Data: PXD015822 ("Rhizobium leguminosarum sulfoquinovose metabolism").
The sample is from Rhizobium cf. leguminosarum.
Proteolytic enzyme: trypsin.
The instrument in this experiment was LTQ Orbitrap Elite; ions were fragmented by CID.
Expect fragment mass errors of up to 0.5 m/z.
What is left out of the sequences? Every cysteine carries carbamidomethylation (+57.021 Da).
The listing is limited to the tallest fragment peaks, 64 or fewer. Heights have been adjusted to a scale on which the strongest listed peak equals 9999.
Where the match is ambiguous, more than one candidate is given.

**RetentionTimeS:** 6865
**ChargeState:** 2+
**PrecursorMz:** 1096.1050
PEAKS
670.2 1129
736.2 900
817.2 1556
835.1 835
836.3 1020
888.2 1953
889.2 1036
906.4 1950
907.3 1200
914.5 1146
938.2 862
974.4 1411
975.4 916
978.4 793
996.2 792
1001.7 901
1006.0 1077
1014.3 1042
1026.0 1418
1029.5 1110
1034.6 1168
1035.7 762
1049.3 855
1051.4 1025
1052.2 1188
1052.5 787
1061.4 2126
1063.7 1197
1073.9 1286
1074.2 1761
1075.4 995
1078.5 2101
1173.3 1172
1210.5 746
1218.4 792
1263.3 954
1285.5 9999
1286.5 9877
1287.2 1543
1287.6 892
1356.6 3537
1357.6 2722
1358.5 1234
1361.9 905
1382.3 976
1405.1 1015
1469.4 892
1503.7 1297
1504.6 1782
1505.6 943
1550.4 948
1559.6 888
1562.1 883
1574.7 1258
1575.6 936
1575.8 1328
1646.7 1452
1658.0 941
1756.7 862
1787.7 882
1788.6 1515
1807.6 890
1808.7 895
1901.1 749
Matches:
  SLVFVAAFAPDVGETALVLSGK | almost certain
Formula: C102H163N23O30
Precursor error: +0.8 ppm
Share of listed intensity explained: 44%
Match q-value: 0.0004
Precursor neutral mass: 2190.195 Da
Order taken from the database: S1-L2, V3-A6, P10-V12, G13-T15, L17-V18, S20-K22
Peak annotations:
974.4,y(10)
1285.5,y(13)
1356.6,y(14)
1503.7,y(15)
1574.7,y(16)
996.2,y(20)(2+)
906.4,b(9)
1504.6,b(15)
1575.8,b(16)
1787.7,b(18)
1901.1,b(19)
907.3,b(9)+i
975.4,y(10)+i
1286.5,y(13)+i
1357.6,y(14)+i
1505.6,b(15)+i
1575.6,y(16)+i